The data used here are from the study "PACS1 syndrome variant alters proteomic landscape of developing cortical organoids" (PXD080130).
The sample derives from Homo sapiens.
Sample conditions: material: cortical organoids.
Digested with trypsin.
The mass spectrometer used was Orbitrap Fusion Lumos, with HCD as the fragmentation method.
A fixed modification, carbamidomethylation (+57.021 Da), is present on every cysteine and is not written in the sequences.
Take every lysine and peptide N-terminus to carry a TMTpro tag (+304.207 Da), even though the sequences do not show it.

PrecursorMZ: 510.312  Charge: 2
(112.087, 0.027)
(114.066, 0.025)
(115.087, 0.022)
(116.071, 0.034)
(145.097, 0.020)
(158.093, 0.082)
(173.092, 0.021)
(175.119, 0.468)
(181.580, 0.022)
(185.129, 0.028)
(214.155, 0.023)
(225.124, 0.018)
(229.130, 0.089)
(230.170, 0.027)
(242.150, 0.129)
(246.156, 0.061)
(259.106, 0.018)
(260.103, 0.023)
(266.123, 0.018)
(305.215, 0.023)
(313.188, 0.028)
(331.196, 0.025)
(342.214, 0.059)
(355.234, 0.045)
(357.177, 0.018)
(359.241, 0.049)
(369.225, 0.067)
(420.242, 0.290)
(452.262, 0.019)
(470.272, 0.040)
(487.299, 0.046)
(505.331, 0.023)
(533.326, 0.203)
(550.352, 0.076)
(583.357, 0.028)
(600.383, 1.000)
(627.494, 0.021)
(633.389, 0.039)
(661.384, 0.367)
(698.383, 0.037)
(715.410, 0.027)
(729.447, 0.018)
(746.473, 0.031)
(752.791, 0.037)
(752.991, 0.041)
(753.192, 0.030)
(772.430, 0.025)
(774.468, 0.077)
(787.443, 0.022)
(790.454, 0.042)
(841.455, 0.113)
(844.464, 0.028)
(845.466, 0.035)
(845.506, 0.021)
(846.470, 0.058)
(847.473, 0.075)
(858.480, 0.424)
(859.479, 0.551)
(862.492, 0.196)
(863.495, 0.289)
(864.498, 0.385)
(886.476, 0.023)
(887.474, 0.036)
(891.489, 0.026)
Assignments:
112.087,immonium R-NH3
158.093,y1-NH3
175.119,y1
185.129,internal AI
229.130,y2-NH3
242.150,internal IGA
246.156,y2
305.215,cleaved tag
313.188,internal GAIA
342.214,y3-NH3
355.234,internal IGAI
359.241,y3
420.242,b1
470.272,y5-NH3
487.299,y5
505.331,a2
533.326,b2
583.357,y6-NH3
600.383,y6
633.389,a4
661.384,b4
746.473,a5
774.468,b5
845.506,b6
Possible identities:
- DIGAIAR (probable, 90%)
- DLGALAR (unlikely, 10%)
The sequence fits with Ile and with Leu.
Elemental formula: C38[13C]7H79N11[15N]2O13
Calculated mass: 1018.6096 Da
Matched intensity: 52%
Bonds covered: 5 of 6
Order taken from the database: G3-A4